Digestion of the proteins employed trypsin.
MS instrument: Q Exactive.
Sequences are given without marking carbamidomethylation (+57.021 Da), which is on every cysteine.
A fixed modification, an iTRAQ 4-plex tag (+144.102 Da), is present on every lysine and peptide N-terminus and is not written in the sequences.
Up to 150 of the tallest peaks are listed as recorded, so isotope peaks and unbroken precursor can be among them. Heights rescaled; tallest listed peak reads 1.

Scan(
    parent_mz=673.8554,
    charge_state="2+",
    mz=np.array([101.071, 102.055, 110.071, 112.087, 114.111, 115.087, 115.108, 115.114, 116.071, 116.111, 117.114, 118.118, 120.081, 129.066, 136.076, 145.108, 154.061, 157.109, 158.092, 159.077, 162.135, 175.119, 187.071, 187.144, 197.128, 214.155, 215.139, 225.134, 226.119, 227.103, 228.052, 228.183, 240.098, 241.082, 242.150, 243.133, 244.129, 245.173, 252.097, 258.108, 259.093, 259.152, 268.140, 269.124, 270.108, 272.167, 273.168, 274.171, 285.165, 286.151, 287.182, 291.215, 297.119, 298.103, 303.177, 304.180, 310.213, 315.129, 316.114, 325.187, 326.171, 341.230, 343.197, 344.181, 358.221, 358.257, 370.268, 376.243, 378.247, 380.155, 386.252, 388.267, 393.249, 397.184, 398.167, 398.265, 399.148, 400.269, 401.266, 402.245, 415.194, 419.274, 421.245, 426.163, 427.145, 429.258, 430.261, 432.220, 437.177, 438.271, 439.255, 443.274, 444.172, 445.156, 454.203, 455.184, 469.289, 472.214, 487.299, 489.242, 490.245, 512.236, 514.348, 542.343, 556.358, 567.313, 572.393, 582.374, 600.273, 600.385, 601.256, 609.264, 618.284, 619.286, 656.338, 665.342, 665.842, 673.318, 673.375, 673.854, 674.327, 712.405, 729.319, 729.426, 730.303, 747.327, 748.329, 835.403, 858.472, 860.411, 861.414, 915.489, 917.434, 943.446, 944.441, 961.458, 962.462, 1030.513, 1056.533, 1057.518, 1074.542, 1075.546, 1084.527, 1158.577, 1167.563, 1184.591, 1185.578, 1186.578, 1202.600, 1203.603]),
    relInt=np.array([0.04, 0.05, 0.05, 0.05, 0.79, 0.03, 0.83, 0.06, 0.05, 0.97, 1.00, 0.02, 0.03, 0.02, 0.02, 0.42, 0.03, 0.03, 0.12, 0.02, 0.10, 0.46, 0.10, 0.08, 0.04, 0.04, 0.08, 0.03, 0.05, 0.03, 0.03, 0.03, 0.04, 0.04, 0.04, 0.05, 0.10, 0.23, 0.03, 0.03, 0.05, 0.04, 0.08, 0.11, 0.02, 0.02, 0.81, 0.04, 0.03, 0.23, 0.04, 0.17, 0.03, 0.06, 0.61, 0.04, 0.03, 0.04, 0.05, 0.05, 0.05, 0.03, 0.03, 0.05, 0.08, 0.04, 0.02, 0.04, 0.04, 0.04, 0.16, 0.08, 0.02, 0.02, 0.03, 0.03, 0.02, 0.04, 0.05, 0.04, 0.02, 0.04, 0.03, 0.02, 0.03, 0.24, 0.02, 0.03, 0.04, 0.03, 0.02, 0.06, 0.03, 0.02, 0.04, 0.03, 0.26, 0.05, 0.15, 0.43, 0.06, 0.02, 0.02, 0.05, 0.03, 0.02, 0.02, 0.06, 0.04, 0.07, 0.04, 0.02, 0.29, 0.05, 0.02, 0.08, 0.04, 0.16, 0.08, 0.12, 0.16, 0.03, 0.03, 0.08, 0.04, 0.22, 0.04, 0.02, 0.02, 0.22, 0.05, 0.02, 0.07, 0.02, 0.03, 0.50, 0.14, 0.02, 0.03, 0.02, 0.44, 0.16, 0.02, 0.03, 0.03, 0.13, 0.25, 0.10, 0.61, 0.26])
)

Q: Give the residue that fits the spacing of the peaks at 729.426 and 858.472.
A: With a residue mass of 129.043, glutamate (E) matches the gap of 129.046.

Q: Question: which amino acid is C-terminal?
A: Arginine [R].

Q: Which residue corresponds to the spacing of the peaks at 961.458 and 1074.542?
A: Spacing 113.084 -> leucine or isoleucine (L/I), residue mass 113.084.

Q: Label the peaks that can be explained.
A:
101.07: imm(Q)
102.06: imm(E)
112.09: imm(R-NH3)
114.11: tag reporter
115.11: tag reporter
115.11: tag reporter
116.11: tag reporter
117.11: tag reporter
118.12: tag reporter M+1
145.11: intact tag
157.11: y1-H2O
158.09: y1-NH3
159.08: int. EG-CO
175.12: y1
187.07: int. EG
187.14: int. IT-CO
197.13: int. IT-H2O
215.14: int. IT
240.10: int. EQ-H2O
241.08: int. EE-H2O
243.13: int. IE
245.17: a1
258.11: int. EQ
259.09: int. EE
273.17: b1
274.17: b1 M+1
285.17: y2-H2O
286.15: y2-NH3
297.12: int. GEQ-H2O
298.10: int. EEG-H2O
303.18: y2
304.18: y2 M+1
315.13: int. GEQ
316.11: int. EEG
326.17: int. TIE-H2O
344.18: int. TIE
358.26: a2
386.25: b2
415.19: y3-NH3
432.22: y3
444.17: int. EGEQ
445.16: int. EEGE
469.29: b3-H2O
472.21: y4-NH3
487.30: b3
489.24: y4
490.25: y4 M+1
572.39: a4
582.37: b4-H2O
600.27: y5-H2O
600.39: b4
601.26: y5-NH3
618.28: y5
619.29: y5 M+1
665.34: prec-NH3 2+
665.84: prec-NH3 2+ M+1
673.85: prec 2+
712.41: b5-NH3
729.32: y6-H2O
729.43: b5
730.30: y6-NH3
747.33: y6
748.33: y6 M+1
858.47: b6
860.41: y7
861.41: y7 M+1
915.49: b7
943.45: y8-H2O
961.46: y8
962.46: y8 M+1
1056.53: y9-H2O
1057.52: y9-NH3
1074.54: y9
1075.55: y9 M+1

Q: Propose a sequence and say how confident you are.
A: QITIEEGEQR
Reliability: 0.99
Other contenders: none close

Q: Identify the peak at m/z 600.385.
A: At m/z 600.385: b4, corresponding to the first 4 residues (QITI), charge 1+.

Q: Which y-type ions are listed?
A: y1, y2, y3, y4, y5, y6, y7, y8 and y9.